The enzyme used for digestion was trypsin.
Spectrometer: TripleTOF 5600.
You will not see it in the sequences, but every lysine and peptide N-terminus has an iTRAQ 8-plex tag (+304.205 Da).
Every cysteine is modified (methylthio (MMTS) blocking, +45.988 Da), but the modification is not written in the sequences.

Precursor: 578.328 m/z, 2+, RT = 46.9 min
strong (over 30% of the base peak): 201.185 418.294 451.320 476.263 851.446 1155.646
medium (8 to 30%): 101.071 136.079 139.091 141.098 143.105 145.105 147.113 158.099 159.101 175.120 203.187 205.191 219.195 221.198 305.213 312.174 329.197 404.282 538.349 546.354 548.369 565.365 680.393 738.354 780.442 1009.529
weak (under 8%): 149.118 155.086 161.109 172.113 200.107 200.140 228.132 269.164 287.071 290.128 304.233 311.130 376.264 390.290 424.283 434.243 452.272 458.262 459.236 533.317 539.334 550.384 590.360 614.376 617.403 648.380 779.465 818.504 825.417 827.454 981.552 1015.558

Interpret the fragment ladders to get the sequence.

The precursor sits at m/z 578.328 with charge 2+, so the neutral mass is 1154.641 Da.

y ions: C-terminus first, starting mass water plus a proton (19.018):
y1 175.120: +156.102 = R
y3 329.197: +154.077 = a gap, perhaps G + P
y4 476.263: +147.066 = F
y6 738.354: +262.091 = a gap, perhaps C(+45.99) + L/I, or D + F, or M + M
Difference between MH+ and the last y ion: 417.29 = L/I with the terminal +304.21

With a proton (1.007) as the starting point, the b ladder from the N-terminus reads:
b1 418.294: +417.287 = L/I with the terminal +304.21
b2 565.365: +147.071 = F
b3 680.393: +115.028 = D
b4 827.454: +147.061 = F
End of the b ladder to MH+ - H2O: 310.18 = an unassigned stretch

Reading, N- to C-terminus: LFDF{154.077}R (unresolved stretches are given as masses). Read L as L or I.

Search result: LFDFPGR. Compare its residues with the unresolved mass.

154.077: PG, 154.074 by calculation
Total: 1154.639 Da calculated, 1154.641 Da from the precursor.

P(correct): 0.95
Assigned peaks: y1 = 175.120; cleaved tag = 305.213; y3 = 329.197; b1 = 418.294; y4-NH3 = 459.236; y4 = 476.263; b2 = 565.365; b3 = 680.393; y6 = 738.354; b4 = 827.454; b6 = 981.552; precursor = 1155.646